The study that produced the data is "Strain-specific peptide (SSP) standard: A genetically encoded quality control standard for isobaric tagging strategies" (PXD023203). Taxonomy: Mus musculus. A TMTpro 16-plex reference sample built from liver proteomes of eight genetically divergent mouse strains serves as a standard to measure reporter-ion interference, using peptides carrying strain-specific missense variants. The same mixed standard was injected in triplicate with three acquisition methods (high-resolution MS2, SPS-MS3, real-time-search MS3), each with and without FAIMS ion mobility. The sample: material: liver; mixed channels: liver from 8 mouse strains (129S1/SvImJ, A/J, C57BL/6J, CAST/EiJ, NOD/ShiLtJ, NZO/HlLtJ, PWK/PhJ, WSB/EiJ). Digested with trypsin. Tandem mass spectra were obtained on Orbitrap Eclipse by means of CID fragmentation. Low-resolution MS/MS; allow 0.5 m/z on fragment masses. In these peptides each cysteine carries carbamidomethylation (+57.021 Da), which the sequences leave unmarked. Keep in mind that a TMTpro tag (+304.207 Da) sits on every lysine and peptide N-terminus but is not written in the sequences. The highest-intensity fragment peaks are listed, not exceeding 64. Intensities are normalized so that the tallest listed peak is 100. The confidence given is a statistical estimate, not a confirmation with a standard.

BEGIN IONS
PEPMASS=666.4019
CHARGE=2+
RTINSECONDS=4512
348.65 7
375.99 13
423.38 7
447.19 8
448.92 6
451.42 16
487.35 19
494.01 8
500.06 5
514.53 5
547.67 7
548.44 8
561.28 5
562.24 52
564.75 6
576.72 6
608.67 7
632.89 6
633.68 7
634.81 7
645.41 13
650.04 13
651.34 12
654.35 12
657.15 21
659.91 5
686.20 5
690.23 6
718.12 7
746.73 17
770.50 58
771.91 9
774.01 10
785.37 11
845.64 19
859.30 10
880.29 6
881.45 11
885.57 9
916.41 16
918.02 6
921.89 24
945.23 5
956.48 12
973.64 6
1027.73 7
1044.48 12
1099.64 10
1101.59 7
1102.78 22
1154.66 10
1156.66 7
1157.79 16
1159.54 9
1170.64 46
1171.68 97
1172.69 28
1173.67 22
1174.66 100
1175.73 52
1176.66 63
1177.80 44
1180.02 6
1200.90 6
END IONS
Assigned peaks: {"b(2)": 447.19, "y(5)": 487.35, "b(3)": 562.24, "y(8)": 770.50, "b(6)": 845.64, "y(9)": 885.57, "b(7)": 916.41, "y(10)": 956.48, "b(8)": 973.64, "b(9)": 1044.48, "b(10)": 1157.79}
Best hit: AADALVAGAIR [almost certain, 99%]
Mods: only the fixed ones | Chemical formula: C52[13C]7H103N15[15N]2O17 | Monoisotopic mass: 1330.7893 Da | Precursor error: -0.1 ppm | Organism: Mus musculus